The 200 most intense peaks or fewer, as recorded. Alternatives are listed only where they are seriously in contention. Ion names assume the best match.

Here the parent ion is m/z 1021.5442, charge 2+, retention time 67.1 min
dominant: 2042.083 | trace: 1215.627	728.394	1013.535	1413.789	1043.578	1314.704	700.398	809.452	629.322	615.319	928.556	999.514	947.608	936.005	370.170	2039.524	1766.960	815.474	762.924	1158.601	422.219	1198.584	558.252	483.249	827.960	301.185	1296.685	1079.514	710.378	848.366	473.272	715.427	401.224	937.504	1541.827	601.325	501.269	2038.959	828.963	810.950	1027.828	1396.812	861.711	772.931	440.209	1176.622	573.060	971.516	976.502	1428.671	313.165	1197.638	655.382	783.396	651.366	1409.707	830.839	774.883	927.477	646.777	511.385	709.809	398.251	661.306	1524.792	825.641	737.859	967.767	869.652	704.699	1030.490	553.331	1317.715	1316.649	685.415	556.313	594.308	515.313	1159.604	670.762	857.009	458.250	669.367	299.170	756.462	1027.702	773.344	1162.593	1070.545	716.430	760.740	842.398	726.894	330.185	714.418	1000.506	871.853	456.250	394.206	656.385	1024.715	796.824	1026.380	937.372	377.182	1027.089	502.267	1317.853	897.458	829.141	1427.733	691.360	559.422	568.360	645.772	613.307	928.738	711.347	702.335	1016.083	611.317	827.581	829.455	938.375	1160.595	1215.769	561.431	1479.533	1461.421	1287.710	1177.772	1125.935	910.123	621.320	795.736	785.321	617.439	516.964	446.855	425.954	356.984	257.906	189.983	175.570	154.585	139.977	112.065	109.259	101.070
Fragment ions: 714.42 [y6], 815.47 [y7 +T], 928.56 [y8 +L], 1043.58 [y9 +D], 1158.60 [y10 +D], 1215.63 [y11 +G], 1314.70 [y12 +V], 1413.79 [y13 +V], 1541.83 [y14 +Q], 827.96 [y15^2 +I], 501.27 [b6], 629.32 [b7 +Q], 728.39 [b8 +V], 999.51 [b11 +VGD], 1427.73 [b15], 1197.64 [y11-18], 1198.58 [y11-17], 1296.69 [y12-18], 1524.79 [y14-17], 370.17 [b5-18], 483.25 [b6-18], 611.32 [b7-18], 710.38 [b8-18], 809.45 [b9-18], 1409.71 [b15-18], 473.27 [a6], 700.40 [a8], 971.52 [a11], 2042.08 [precursor], 101.07 [imm Q], 1159.60 [y10 M+1]
Shortlist:
  TASAGIQVVGDDLTVTNPKR (0.90)
Chemical formula: C86H148N26O31
Monoisotopic mass: 2041.0804 Da
Precursor error: -3.2 ppm
Intensity explained: 74%
Backbone bonds with an ion: 11 of 19
Organism: Homo sapiens
Precursor neutral mass: 2041.074 Da
Order not shown by the fragments: T1-G5, T16-R20

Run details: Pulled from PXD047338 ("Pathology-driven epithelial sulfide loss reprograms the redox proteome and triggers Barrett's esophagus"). The sample is from Homo sapiens. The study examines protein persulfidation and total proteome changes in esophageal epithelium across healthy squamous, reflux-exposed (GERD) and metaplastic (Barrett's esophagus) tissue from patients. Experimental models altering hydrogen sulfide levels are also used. Recorded for this sample: material: esophageal biopsy. For digestion, trypsin was used. Instrument of acquisition: timsTOF Pro 2.